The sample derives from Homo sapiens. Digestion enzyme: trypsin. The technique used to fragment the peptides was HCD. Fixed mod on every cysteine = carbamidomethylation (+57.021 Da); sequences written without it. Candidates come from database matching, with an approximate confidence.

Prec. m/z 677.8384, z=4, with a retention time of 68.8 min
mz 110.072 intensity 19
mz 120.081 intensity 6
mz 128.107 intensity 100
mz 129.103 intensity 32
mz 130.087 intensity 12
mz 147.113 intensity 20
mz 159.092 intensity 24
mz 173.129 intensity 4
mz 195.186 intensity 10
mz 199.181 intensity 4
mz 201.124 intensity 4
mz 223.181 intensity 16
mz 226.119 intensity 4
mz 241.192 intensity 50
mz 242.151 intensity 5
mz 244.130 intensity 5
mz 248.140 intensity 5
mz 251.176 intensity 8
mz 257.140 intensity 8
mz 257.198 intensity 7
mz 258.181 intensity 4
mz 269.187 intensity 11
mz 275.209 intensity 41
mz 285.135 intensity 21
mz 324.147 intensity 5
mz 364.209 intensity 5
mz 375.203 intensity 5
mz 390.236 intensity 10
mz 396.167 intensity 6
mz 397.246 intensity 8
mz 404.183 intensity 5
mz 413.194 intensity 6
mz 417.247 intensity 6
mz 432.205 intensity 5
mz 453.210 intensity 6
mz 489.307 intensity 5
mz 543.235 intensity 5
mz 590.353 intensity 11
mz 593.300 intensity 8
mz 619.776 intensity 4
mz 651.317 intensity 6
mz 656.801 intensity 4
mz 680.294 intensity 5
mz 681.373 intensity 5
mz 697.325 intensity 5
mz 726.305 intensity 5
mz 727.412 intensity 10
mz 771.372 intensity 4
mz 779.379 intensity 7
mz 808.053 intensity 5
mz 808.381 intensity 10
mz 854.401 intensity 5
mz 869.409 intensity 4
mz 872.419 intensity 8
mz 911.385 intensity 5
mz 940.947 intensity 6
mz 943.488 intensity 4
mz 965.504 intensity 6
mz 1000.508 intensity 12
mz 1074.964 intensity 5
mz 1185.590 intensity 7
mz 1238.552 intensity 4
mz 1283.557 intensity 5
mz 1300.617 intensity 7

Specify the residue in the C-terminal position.
Lysine [K].

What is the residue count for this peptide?
It has 23 residues.

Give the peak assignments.
147.113 [y1], 275.209 [y2], 390.236 [y3], 489.307 [y4], 590.353 [y5], 727.412 [y6], 364.209 [y6++], 943.488 [y8], 1000.508 [y9], 1185.590 [y11], 593.300 [y11++], 1300.617 [y12], 779.379 [y15++], 872.419 [y16++], 940.947 [y17++], 771.372 [y20+++], 269.187 [b2], 397.246 [b3], 681.373 [b5], 965.504 [b7], 129.103 [y1-H2O], 130.087 [y1-NH3], 257.198 [y2-H2O], 258.181 [y2-NH3], 251.176 [b2-H2O], 128.107 [a1], 241.192 [a2], 173.129 [internal SL-CO], 201.124 [internal SL], 242.151 [internal IQ], 244.130 [internal DK], 257.140 [internal FH-CO], 285.135 [internal FH], 324.147 [internal HW], 413.194 [internal QFH], 432.205 [internal FHF], 453.210 [internal HTVD], 110.072 [imm H], 120.081 [imm F], 159.092 [imm W]

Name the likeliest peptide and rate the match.
(ac)-LIQFHFHWGSLDGQGSEHTVDKK (firm, 99%)